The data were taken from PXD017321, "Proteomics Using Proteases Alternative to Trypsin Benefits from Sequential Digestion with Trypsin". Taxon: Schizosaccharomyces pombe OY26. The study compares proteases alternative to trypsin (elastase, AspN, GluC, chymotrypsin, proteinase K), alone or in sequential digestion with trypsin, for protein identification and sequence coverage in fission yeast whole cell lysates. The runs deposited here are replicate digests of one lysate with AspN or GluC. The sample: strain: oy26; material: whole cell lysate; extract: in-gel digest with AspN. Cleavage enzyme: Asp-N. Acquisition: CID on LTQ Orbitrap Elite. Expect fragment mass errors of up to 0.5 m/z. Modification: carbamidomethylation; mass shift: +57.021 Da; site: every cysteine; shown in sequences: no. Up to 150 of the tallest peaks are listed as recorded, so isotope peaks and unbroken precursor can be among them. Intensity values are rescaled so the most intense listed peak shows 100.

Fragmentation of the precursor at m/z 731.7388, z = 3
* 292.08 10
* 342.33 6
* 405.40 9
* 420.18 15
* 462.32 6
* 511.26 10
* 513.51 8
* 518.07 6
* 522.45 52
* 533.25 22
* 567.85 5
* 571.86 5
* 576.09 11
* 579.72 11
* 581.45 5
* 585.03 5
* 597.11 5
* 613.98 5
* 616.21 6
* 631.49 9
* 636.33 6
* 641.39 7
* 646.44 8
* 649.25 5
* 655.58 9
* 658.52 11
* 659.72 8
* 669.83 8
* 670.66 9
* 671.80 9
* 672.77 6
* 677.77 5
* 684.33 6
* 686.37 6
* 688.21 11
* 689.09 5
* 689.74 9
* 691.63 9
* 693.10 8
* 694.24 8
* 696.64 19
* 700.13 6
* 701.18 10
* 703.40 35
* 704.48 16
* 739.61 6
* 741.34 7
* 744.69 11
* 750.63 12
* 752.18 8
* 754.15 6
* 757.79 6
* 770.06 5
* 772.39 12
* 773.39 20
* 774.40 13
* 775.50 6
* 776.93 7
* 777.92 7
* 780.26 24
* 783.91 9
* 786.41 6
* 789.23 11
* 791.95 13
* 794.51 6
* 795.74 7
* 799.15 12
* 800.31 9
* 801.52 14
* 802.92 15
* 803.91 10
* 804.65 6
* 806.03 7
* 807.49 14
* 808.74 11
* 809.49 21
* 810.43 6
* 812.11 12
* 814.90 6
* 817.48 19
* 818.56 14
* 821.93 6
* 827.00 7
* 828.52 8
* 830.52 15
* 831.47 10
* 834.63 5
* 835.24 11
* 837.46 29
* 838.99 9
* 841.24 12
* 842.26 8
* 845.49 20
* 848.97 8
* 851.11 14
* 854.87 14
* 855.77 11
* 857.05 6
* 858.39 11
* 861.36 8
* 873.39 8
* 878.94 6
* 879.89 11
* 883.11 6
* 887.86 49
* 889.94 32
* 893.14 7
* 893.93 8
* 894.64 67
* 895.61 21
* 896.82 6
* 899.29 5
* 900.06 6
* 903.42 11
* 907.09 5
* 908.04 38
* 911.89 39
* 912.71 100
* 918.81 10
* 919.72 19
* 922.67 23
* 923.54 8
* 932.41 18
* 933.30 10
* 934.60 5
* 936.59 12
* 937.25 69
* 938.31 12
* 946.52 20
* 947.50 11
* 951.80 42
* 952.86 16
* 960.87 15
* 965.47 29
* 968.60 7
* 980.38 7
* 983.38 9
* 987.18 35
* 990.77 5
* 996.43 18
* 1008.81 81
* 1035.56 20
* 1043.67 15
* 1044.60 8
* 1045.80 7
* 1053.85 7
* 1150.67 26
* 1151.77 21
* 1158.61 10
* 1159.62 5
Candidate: DIKPQNLLLDPENGILKLC - 99%
PTMs: only the fixed ones | Monoisotopic mass: 2192.1875 Da | Share of listed intensity explained: 22% | Protein: Protein kinase gsk3 (gsk3, Q10452) | Residues: 157-175 | Taxon: Schizosaccharomyces pombe | Precursor neutral mass: 2192.195 Da
Assignments: 522.45: y9++, 887.86: b16++, 951.80: b17++, 703.40: y6+, 1150.67: b10+, 533.25: y4+, 809.49: b7+, 1151.77: b10+ isotope, 1035.56: b9+, 946.52: y8+, 817.48: y7+, 704.48: y6+ isotope, 420.18: y3+, 579.72: y10++, 947.50: y8+ isotope, 576.09: b10++, 292.08: y2+, 1158.61: y10+, 405.40: b7++, 646.44: y5+, 810.43: b7+ isotope, 636.33: y11++, 686.37: y6-NH3+, 1159.62: y10+ isotope